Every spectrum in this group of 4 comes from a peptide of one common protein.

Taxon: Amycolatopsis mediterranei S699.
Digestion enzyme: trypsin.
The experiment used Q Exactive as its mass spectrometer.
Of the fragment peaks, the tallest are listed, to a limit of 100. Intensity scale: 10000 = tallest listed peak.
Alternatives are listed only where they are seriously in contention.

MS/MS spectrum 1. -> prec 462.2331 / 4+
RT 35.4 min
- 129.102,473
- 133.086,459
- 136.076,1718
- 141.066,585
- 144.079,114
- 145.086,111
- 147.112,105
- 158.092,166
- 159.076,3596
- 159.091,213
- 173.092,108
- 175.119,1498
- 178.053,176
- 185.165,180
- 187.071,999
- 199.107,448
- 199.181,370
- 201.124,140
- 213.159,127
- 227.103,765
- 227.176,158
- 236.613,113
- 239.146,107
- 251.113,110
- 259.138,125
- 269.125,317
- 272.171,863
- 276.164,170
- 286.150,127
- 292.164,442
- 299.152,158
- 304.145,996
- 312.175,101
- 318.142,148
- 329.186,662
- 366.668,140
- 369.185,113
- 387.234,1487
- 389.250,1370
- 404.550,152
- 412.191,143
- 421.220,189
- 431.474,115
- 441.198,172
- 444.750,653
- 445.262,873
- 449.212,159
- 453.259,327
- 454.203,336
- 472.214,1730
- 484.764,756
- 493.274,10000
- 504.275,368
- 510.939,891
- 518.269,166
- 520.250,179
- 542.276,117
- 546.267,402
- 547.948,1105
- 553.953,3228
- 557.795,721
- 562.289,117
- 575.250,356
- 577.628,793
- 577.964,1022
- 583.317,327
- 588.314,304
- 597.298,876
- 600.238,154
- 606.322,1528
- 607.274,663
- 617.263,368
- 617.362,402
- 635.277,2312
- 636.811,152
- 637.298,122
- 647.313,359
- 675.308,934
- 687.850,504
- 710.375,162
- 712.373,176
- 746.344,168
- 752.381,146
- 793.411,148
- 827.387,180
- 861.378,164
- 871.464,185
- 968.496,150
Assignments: 175.119: y1, 276.164: y2, 389.250: y3, 504.275: y4, 617.362: y5, 387.234: y6++, 444.750: y7++, 493.274: y8++, 329.186: y8+++, 557.795: y9++, 606.322: y10++, 404.550: y10+++, 687.850: y11++, 510.939: y12+++, 553.953: y13+++, 577.628: y14+++, 187.071: b2, 472.214: b4, 236.613: b4++, 635.277: b5, 318.142: b5++, 366.668: b6++, 861.378: b7, 158.092: y1-NH3, 259.138: y2-NH3, 871.464: y7-NH3, 484.764: y8-NH3++, 454.203: b4-H2O, 617.263: b5-H2O, 159.076: a2, 199.107: internal-PE-CO, 227.103: internal-PE, 286.150: internal-ER, 369.185: internal-PDR, 449.212: internal-ERY, 520.250: internal-AERY, 546.267: internal-ERYP, 597.298: internal-PDRLD, 136.076: immonium Y, 577.964: y14+++ isotope
Assignment: DAERYPEPDRLDITR (99%)

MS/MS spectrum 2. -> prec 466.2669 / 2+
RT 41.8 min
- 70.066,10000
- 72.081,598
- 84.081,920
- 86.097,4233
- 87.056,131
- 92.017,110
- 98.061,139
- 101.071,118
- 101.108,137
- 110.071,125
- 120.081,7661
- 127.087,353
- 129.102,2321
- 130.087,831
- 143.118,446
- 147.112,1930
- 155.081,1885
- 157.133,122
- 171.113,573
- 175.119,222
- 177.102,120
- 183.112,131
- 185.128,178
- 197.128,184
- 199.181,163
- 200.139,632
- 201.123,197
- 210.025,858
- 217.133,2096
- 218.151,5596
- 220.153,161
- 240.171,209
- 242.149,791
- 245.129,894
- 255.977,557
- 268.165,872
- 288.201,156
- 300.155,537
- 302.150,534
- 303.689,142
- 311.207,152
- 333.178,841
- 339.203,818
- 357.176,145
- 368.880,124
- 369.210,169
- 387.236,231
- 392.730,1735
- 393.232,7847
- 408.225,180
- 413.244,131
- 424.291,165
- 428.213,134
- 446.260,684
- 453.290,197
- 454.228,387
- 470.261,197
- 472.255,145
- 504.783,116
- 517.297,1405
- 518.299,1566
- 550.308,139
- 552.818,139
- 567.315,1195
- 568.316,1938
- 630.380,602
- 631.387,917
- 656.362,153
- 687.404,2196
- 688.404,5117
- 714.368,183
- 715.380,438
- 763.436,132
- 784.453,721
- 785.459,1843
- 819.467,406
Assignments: 147.112: y1, 218.151: y2, 333.178: y3, 446.260: y4, 517.297: y5, 630.380: y6, 687.404: y7, 784.453: y8, 392.730: y8++, 245.129: b2, 302.150: b3, 714.368: b7, 129.102: y1-H2O, 130.087: y1-NH3, 200.139: y2-H2O, 201.123: y2-NH3, 217.133: a2, 127.087: internal-PG-CO, 143.118: internal-GL-CO, 155.081: internal-PG, 157.133: internal-LA-CO, 171.113: internal-GL, 185.128: internal-LA, 242.149: internal-GLA, 268.165: internal-PGL, 300.155: internal-ALD, 339.203: internal-PGLA, 567.315: internal-PGLALD, 70.066: immonium P, 84.081: immonium K-NH3, 86.097: immonium L/I, 101.108: immonium K, 120.081: immonium F
Assignment: FPGLALDAK (99%)

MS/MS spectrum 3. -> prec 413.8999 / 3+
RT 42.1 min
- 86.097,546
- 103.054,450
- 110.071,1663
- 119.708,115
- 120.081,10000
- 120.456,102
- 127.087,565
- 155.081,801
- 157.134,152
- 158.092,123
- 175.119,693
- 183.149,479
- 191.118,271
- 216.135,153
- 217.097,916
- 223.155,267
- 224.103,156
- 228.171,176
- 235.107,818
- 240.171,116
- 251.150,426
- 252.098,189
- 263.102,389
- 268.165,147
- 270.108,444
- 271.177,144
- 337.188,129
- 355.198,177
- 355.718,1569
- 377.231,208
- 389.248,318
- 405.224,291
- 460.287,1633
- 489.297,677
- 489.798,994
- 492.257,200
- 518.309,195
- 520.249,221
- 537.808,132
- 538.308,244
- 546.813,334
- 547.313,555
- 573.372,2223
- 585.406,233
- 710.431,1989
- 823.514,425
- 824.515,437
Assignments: 175.119: y1, 389.248: y3, 460.287: y4, 573.372: y5, 710.431: y6, 355.718: y6++, 823.514: y7, 489.297: y9++, 546.813: y10++, 263.102: b2, 158.092: y1-NH3, 271.177: y2-NH3, 537.808: y10-H2O++, 235.107: a2, 127.087: internal-GP-CO, 155.081: internal-GP, 223.155: internal-IH-CO, 251.150: internal-IH, 268.165: internal-GPI, 270.108: internal-DGP, 405.224: internal-GPIH, 86.097: immonium L/I, 110.071: immonium H, 120.081: immonium F, 824.515: y7 isotope
Assignment: FDGPIHLATLR (99%)

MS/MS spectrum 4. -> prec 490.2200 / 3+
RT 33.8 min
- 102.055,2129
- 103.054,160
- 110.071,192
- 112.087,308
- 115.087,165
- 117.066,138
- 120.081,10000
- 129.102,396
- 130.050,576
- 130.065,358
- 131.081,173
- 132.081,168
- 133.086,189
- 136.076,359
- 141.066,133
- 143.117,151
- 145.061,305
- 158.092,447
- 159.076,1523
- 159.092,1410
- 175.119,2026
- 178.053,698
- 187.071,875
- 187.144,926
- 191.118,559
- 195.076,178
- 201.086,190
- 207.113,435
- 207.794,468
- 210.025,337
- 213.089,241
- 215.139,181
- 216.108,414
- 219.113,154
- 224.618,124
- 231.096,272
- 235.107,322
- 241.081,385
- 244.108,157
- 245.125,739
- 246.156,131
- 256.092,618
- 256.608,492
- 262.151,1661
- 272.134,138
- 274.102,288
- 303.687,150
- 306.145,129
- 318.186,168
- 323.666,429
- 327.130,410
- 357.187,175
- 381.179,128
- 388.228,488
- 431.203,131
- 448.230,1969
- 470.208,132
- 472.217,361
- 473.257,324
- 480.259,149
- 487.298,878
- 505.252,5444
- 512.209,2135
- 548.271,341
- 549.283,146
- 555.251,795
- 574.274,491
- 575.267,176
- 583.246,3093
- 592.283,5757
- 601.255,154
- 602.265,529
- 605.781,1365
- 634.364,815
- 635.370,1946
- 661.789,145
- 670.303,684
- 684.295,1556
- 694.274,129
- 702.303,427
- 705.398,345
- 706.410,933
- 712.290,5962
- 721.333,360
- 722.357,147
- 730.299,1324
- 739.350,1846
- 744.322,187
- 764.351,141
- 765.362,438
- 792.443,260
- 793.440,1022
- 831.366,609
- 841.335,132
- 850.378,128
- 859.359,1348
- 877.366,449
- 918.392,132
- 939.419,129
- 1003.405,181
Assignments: 175.119: y1, 262.151: y2, 448.230: y3, 224.618: y3++, 505.252: y4, 592.283: y5, 739.350: y6, 939.419: y8, 548.271: y9++, 605.781: y10++, 670.303: y11++, 601.255: b5, 730.299: b6, 877.366: b7, 158.092: y1-NH3, 245.125: y2-NH3, 431.203: y3-NH3, 216.108: y3-NH3++, 574.274: y5-H2O, 721.333: y6-H2O, 850.378: y7-H2O, 661.789: y11-NH3++, 241.081: b2-H2O, 512.209: b4-H2O, 256.608: b4-H2O++, 583.246: b5-H2O, 712.290: b6-H2O, 859.359: b7-H2O, 1003.405: b9-H2O, 102.055: a1, 231.096: a2, 702.303: a6, 117.066: internal-SG-CO, 145.061: internal-SG, 201.086: internal-AE, 207.113: internal-FS-CO, 235.107: internal-FS, 244.108: internal-GW, 272.134: internal-DR, 357.187: internal-RAE, 472.217: internal-EDRA, 112.087: immonium R-NH3, 120.081: immonium F, 159.092: immonium W
Assignment: EEDRAEFSGWSR (99%)
Further peaks fit a co-eluting peptide: DASAFVVNR (2+, m/z 489.75): 187.071: b2, 274.102: b3, 388.228: y3, 487.298: y4, 634.364: y5, 705.398: y6

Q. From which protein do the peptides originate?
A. Cytochrome P450 (RAM_11270, A0A9R0NU84).

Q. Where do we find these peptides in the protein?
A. EEDRAEFSGWSR (163-174), FDGPIHLATLR (284-294), DAERYPEPDRLDITR (323-337), FPGLALDAK (373-381).

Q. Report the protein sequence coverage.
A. The peptides cover 47 of the 403 residues, i.e. 12%.